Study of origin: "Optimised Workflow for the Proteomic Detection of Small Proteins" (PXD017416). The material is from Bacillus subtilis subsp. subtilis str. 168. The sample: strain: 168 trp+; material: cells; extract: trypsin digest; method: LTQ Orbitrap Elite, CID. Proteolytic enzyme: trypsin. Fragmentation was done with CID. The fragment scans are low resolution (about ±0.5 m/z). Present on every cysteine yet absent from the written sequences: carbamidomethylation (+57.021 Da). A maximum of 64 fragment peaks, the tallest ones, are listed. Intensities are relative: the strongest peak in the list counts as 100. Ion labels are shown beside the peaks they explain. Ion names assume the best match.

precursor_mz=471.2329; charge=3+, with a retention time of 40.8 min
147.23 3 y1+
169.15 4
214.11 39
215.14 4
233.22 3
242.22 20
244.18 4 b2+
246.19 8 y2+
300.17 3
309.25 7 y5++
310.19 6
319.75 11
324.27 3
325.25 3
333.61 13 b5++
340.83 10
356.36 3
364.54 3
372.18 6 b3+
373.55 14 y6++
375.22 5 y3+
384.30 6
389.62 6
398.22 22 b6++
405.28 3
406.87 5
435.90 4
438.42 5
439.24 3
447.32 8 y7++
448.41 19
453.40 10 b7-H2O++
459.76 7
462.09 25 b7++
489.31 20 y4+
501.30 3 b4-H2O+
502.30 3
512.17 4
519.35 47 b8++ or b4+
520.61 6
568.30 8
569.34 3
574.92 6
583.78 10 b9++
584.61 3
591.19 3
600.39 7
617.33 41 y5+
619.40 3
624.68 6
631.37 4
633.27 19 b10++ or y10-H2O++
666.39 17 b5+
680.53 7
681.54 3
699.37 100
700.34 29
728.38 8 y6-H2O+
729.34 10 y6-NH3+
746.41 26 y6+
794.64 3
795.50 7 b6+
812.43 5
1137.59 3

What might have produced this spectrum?
KDQFFEQNEVK
Assignment confidence: 99%

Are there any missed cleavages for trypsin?
It contains 1, located after K1.

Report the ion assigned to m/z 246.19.
The peak at m/z 246.19 is assigned to y2+, which represents the last 2 residues (VK), charge 1+.

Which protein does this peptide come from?
Dihydrolipoyllysine-residue succinyltransferase component of 2-oxoglutarate dehydrogenase complex (odhB, P16263), residues 232 to 242.

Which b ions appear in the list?
b2, b3, b5, b6, b7 and b9.